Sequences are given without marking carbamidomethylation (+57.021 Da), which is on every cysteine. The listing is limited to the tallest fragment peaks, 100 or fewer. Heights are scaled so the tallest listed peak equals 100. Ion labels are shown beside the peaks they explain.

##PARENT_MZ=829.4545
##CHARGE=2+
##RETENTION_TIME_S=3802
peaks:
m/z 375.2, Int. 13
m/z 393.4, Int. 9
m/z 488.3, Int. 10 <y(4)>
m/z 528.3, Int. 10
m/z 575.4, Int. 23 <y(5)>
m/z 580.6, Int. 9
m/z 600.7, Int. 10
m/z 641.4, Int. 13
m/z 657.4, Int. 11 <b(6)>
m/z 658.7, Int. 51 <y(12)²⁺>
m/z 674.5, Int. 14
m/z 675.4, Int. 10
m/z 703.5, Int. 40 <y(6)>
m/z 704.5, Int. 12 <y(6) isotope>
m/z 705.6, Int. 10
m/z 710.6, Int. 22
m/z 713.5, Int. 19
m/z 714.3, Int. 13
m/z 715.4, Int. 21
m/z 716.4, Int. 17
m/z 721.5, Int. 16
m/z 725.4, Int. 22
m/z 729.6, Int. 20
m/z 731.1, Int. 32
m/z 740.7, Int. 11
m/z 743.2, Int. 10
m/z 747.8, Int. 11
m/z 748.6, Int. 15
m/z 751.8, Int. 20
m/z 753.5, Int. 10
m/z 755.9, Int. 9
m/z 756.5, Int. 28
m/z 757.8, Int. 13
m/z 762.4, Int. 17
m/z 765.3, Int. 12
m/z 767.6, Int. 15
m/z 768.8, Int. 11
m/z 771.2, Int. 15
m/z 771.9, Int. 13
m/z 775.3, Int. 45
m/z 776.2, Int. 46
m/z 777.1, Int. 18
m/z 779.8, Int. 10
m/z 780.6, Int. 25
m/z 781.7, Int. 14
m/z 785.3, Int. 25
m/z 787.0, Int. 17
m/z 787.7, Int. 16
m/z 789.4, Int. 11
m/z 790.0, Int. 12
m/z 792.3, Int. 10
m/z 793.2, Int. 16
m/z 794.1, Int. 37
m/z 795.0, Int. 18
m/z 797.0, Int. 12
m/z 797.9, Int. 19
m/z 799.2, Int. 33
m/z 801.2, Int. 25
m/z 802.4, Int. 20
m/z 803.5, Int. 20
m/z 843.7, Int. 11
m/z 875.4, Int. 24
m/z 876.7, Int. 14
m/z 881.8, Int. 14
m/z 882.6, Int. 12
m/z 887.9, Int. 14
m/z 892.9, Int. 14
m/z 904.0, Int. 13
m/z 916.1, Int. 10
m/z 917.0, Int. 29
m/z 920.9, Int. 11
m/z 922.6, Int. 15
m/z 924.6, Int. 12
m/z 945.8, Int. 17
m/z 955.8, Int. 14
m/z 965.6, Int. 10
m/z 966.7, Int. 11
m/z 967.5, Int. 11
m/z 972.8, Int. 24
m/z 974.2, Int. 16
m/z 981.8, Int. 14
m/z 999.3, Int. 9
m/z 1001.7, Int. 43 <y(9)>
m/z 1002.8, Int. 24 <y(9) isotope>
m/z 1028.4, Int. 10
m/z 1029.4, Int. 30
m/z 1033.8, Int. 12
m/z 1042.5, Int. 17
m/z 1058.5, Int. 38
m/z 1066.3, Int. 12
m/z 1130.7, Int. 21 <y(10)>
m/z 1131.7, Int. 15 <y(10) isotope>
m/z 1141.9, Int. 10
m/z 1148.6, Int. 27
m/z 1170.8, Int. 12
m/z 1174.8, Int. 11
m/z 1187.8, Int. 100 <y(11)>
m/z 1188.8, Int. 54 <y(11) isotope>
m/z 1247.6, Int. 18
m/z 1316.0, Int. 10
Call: VGWKGEGQIQSLSLR (99%)
Elemental formula: C73H120N22O22
Calculated mass: 1656.8948 Da
Mass error: -0.2 ppm
Intensity explained: 22%
Protein: Apolipoprotein B (APOB, A0A8V0XV56)
Precursor neutral mass: 1656.894 Da

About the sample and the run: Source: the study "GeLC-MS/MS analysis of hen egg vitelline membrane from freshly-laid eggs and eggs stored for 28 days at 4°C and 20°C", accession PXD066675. The analysed material came from Gallus gallus. Sample conditions: strain: Lohmann Tradition laying hens; material: egg vitelline membrane; time: 28 days storage; treatment: storage at 20 °C. The digesting enzyme was trypsin. Measurements were performed with LTQ Orbitrap Velos as the instrument. Fragment tolerance: 0.5 m/z.